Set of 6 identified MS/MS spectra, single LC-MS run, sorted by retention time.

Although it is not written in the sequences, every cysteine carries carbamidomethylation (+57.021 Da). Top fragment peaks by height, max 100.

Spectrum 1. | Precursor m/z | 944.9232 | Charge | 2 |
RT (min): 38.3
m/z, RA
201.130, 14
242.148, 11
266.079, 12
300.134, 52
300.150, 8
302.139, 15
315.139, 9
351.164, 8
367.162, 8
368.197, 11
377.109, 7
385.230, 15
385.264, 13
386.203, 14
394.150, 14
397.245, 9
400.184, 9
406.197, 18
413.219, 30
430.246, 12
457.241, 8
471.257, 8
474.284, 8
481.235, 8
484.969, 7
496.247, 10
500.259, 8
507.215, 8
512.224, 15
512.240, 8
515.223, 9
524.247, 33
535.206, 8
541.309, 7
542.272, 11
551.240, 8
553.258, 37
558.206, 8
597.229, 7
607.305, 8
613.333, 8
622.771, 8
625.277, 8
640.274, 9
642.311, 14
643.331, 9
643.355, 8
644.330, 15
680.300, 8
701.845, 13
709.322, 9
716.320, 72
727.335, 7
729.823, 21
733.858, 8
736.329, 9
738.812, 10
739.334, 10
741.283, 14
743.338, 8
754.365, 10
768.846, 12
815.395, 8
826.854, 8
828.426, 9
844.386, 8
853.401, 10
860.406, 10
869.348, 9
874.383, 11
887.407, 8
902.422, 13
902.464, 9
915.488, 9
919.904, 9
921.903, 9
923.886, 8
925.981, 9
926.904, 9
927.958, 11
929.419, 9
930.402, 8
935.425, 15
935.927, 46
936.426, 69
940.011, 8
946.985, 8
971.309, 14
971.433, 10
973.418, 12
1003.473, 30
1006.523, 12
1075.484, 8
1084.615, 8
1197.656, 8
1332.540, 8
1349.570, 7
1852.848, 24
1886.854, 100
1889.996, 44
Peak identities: y7 = 902.422 | y8 +T = 1003.473 | y12++ = 738.812 | b3 +GQN = 300.134 | b4 +L = 413.219 | b6 +QT = 642.311 | y9-NH3++ = 551.240 | y12-H2O++ = 729.823 | b5-NH3 = 524.247 | b8-NH3 = 869.348 | precursor-H2O++ = 935.927 | precursor-NH3++ = 936.426 | internal-NLQT = 457.241 | internal-YYCA = 558.206
Hits: {"GQNLQTEDTAVYYCAR": "90%"}

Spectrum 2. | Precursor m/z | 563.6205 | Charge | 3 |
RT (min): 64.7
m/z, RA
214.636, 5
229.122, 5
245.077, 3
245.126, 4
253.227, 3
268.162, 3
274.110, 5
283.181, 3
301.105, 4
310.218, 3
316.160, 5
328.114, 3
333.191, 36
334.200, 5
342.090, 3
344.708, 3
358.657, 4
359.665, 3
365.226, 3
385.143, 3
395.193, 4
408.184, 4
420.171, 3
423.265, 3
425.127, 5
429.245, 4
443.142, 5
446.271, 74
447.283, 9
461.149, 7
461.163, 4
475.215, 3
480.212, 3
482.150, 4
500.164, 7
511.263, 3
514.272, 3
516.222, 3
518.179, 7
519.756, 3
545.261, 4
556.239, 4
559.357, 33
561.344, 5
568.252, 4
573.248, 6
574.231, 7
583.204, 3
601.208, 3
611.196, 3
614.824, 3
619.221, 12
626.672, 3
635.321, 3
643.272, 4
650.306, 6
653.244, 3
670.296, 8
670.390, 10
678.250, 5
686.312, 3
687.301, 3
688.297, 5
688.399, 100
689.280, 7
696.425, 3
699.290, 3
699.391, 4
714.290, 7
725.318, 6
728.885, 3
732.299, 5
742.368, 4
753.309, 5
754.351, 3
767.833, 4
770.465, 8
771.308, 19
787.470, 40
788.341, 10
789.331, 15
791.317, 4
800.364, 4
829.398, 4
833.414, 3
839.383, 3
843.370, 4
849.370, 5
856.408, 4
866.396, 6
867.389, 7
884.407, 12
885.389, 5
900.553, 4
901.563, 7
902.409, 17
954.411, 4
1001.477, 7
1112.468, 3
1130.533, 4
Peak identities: y3 +ASR = 333.191 | y4 +L = 446.271 | y5 +I = 559.357 | y6 +E = 688.399 | y6++ = 344.708 | y7 +V = 787.470 | y8 +L = 900.553 | b6 = 573.248 | b8 +DT = 789.331 | b9 +L = 902.409 | b10 +V = 1001.477 | b11 +E = 1130.533 | y2-NH3 = 245.126 | y3-NH3 = 316.160 | y4-NH3 = 429.245 | y4-H2O++ = 214.636 | y6-H2O = 670.390 | y11-NH3++ = 614.824 | b8-H2O = 771.308 | b9-H2O = 884.407 | a6 = 545.261 | internal-DE = 245.077 | internal-TDED = 461.149
Hits: {"GLGTDEDTLVEILASR": "90%"}

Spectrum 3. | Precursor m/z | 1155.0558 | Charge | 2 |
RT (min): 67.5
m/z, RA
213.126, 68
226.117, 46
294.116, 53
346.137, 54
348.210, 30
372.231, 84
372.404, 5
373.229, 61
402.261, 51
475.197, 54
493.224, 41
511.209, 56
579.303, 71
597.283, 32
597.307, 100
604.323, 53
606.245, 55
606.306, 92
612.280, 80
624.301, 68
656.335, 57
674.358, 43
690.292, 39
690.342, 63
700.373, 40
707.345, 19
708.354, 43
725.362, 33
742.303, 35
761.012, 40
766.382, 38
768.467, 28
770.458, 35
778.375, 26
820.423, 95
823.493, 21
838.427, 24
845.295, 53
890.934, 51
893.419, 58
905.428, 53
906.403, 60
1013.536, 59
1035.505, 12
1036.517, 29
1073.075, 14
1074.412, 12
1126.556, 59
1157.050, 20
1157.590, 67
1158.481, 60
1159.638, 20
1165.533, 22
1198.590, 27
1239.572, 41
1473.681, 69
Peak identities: y3 +PQK = 372.231 | y10 = 1035.505 | y11 +Y = 1198.590 | b4 = 511.209 | b5 +L = 624.301 | b6 +T = 725.362 | b7 +L = 838.427 | y17-H2O++ = 890.934 | b3-H2O = 346.137 | b6-H2O = 707.345 | b7-H2O = 820.423
Hits: {"EFSFLTLSDAYSTGSSLMPQK": "90%"}

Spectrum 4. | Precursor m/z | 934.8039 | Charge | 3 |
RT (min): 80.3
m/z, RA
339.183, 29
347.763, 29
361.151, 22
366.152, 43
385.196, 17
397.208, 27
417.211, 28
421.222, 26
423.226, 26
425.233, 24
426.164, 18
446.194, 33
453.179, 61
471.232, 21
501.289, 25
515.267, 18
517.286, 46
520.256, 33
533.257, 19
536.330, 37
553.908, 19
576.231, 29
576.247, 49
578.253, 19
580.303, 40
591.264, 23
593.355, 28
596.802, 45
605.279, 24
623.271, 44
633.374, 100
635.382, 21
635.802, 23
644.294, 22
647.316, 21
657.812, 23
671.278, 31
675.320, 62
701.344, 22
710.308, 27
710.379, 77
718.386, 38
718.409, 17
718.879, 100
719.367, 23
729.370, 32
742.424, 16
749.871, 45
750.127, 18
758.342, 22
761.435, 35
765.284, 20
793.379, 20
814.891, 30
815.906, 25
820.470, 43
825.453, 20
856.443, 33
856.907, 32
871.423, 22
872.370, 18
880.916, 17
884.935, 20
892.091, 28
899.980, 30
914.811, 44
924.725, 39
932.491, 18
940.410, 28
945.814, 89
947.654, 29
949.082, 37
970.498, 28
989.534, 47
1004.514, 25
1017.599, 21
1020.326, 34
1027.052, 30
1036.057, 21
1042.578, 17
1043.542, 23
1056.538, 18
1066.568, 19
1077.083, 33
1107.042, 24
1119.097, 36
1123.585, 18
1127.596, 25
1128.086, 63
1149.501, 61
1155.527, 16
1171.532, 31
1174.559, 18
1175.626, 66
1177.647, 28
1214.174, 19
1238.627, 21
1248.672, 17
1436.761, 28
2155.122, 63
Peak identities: y5 = 633.374 | y6 +Q = 761.435 | y8 +EV = 989.534 | y9 +W = 1175.626 | y11++ +PY = 718.386 | b3 +AMY = 366.152 | b4 +S = 453.179 | b7 +GIS = 710.308 | b11 = 1171.532 | b6-H2O = 605.279
Hits: {"AMYSGISLFSNPVPYWEVQPITFR": "90%"}

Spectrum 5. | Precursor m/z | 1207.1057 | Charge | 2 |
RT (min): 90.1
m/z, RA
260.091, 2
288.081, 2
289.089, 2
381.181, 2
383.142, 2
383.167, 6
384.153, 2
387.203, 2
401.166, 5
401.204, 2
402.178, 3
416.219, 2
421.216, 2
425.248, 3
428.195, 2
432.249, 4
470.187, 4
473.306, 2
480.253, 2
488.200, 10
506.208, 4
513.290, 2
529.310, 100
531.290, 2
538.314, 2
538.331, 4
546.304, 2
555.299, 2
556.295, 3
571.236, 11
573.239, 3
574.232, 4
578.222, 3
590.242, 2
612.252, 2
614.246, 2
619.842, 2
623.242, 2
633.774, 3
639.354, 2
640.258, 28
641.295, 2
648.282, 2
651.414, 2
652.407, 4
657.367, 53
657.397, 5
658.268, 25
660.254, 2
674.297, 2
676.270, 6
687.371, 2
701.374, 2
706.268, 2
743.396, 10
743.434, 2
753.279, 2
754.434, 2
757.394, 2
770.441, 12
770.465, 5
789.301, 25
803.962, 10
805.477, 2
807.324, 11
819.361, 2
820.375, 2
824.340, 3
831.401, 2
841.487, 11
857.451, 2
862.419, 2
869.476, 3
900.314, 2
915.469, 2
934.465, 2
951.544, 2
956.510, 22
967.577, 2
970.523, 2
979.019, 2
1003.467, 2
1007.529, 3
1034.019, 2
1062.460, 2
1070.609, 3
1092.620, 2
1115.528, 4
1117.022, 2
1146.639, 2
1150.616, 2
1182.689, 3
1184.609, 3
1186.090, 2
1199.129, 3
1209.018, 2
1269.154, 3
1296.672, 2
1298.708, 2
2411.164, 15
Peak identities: y4 = 432.249 | y5 +P = 529.310 | y6 +Q = 657.367 | y7 +I = 770.441 | y8 +A = 841.487 | y9 +D = 956.510 | y11 +LI = 1182.689 | y15++ = 803.962 | b3 +DGS = 260.091 | b10 = 1003.467 | y6-H2O = 639.354
Hits: {"DGSIVTSM[Oxidation]PVLDLIDAIQPGSIR": "90%"}

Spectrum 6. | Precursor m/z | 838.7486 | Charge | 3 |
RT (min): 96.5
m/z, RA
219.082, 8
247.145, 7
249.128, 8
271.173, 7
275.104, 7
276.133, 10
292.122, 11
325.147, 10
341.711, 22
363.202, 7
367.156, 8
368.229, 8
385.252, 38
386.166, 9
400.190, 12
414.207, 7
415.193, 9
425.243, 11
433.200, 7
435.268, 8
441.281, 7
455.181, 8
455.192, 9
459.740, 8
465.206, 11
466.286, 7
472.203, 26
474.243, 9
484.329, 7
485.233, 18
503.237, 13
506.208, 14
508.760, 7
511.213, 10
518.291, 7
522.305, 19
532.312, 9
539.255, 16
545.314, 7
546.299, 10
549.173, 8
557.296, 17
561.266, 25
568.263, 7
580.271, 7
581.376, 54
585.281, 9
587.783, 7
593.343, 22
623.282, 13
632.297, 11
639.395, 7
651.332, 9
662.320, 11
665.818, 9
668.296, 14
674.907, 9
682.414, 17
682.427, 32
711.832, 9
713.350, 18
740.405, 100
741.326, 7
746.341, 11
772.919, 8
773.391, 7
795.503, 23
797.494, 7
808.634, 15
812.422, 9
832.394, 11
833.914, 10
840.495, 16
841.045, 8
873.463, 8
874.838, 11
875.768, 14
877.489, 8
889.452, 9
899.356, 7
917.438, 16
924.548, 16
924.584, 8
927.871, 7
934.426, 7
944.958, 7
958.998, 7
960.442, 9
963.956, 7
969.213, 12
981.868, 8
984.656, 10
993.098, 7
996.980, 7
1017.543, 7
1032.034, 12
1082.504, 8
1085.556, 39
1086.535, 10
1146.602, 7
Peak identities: y3 +FIR = 435.268 | y4 +S = 522.305 | y5 +A = 593.343 | y6 +F = 740.405 | y9 +DMV = 1085.556 | b4 = 472.203 | b5 +L = 585.281 | b6 +Q = 713.350 | b8 +FG = 917.438 | y2-NH3 = 271.173 | b4-NH3 = 455.181 | b5-NH3 = 568.263 | a5 = 557.296 | internal-QDLQ = 485.233
Hits: {"DIQDLQFGVEQGVDMVFASFIR": "90%"}

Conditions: Protease for the digest: trypsin. The peptides were measured on timsTOF Pro.